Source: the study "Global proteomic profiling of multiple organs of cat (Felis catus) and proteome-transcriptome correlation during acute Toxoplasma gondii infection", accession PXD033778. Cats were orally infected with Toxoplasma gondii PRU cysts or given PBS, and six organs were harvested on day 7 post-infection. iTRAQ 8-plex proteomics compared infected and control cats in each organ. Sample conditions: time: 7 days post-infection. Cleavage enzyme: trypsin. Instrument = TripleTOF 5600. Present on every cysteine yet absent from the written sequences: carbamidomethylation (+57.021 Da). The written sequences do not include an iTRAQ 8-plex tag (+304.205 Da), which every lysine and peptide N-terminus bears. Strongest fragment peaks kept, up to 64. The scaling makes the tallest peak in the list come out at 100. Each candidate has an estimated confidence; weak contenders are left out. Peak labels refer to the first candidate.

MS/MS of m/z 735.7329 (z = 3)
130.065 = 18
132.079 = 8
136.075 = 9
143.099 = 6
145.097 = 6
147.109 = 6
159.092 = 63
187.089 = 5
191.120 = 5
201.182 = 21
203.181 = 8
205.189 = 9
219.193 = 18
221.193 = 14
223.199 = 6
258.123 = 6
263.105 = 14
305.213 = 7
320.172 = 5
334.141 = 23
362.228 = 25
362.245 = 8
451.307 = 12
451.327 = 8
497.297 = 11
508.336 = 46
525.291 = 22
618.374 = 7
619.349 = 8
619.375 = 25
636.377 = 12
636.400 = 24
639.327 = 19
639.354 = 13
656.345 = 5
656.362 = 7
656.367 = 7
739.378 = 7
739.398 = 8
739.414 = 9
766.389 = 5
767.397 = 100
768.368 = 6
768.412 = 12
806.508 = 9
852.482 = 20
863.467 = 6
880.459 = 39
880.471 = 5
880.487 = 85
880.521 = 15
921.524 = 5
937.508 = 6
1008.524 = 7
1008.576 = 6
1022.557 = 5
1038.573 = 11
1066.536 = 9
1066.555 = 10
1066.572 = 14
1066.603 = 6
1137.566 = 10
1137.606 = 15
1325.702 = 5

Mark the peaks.
767.397	b4
880.487	b5
159.092	imm W
508.336	y2
362.228	b1
619.375	y3-17
636.400	y3
525.291	b2
852.482	a5
639.327	b3
1137.606	b7
451.307	y1
497.297	a2
1066.555	b6
136.075	imm Y
806.508	y5
739.398	a4
305.213	tag ion
258.123	internal WA
863.467	b5-17
1325.702	y9
921.524	y6

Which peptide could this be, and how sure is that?
GYNQLWAFDAVQGK
How sure: near certain

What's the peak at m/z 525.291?
The peak at m/z 525.291 is b2: the first 2 residues (GY), charge 1+.

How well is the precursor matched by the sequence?
theoretical_mz=735.7353; error=-3.2 ppm.

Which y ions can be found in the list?
y1, y2, y3, y5, y6 and y9.

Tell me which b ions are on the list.
b1, b2, b3, b4, b5, b6 and b7.